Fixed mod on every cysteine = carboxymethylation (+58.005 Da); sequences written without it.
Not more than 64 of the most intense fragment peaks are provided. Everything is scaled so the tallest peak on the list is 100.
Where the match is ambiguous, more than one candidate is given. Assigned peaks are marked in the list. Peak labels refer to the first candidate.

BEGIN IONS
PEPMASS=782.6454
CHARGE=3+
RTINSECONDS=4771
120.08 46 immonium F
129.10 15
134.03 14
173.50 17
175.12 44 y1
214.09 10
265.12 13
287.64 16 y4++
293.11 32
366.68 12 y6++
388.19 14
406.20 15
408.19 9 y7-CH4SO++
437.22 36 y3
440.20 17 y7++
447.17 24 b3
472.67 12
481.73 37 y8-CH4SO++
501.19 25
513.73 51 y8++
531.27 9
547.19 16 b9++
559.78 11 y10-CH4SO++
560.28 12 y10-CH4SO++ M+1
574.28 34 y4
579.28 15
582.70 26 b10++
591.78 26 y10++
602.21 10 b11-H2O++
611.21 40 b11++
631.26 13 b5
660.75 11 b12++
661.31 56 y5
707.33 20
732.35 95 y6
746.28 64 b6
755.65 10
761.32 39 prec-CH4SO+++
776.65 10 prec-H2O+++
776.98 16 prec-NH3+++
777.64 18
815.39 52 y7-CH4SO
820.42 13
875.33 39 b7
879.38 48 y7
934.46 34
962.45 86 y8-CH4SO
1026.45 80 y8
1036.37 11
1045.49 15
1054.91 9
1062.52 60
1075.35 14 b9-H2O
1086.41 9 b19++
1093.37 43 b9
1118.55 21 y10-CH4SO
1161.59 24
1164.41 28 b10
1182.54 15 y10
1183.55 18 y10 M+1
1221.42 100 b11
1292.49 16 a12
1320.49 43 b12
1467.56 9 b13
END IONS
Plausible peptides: {"RECPSDECGAGVFM(+15.99)ASHFDR": "99%"}
Modifications: oxidation on M14; Molecular formula: C95H140N28O36S3; Error: -0.1 ppm; Share of listed intensity explained: 77%; Bond coverage: 14 of 19; Source protein: Ubiquitin-ribosomal protein eS31 fusion protein (RPS27A, P62979); Organism: Homo sapiens

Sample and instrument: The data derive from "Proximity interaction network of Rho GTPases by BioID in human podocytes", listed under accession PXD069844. The sample was taken from Homo sapiens. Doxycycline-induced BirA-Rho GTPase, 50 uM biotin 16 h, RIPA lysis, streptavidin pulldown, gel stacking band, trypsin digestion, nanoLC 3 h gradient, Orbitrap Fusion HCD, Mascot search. Recorded for this sample: material: immortalized podocytes, streptavidin pulldown; treatment: BioID bait Rac1; genotype: nucleotide-free mutant. Peptides were generated by digestion with trypsin. For these measurements the instrument was Orbitrap Fusion.